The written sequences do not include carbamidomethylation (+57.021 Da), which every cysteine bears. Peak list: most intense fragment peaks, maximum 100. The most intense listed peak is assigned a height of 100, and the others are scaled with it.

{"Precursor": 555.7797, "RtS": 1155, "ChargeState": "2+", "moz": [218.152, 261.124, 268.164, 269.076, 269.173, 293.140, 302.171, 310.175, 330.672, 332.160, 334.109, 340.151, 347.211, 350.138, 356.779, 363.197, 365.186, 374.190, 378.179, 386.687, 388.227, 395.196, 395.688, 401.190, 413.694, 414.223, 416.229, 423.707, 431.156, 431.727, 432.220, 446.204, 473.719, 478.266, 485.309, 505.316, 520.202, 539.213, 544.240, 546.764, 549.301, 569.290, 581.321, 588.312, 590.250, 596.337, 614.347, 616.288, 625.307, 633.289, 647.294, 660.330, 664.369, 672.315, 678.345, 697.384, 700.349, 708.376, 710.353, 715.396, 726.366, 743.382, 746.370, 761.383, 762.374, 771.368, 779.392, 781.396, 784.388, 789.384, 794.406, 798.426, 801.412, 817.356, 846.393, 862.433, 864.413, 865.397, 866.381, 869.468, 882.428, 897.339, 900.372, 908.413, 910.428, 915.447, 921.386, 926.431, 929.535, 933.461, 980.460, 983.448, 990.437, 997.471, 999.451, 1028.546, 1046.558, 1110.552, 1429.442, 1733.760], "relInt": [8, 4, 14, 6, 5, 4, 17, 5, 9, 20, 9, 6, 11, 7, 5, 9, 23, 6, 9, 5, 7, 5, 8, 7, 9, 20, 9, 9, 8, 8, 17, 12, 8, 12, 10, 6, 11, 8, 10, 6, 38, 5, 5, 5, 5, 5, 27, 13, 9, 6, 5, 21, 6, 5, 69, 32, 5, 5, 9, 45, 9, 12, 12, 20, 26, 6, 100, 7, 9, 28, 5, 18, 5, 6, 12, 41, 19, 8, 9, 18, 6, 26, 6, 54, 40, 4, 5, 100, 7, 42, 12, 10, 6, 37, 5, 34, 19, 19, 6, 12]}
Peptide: LAM[Oxidation]TEAIM[Oxidation]AK
Reliability: 99%
PTMs: oxidation on M3 and oxidation on M8
Elemental formula: C46H83N11O16S2
Bond coverage: 8 of 9
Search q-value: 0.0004
Neutral mass: 1109.545 Da
Residues the ladder does not order: A9-K10
Fragment assignments: 218.152 -> y(2); 365.186 -> y(3); 478.266 -> y(4); 549.301 -> y(5); 678.345 -> y(6); 779.392 -> y(7); 926.431 -> y(8); 997.471 -> y(9); 332.160 -> b(3); 633.289 -> b(6); 746.370 -> b(7); 485.309 -> y(5)-CH4SO; 614.347 -> y(6)-CH4SO; 660.330 -> y(6)-H2O; 330.672 -> y(6)-H2O^2; 715.396 -> y(7)-CH4SO; 761.383 -> y(7)-H2O; 762.374 -> y(7)-NH3; 862.433 -> y(8)-CH4SO; 908.413 -> y(8)-H2O; 933.461 -> y(9)-CH4SO; 980.460 -> y(9)-NH3; 268.164 -> b(3)-CH4SO; 544.240 -> b(5)-H2O; 569.290 -> b(6)-CH4SO; 546.764 -> precursor-H2O^2; 1110.552 -> precursor

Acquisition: The enzyme used for digestion was trypsin. Instrument for these spectra: timsTOF Pro.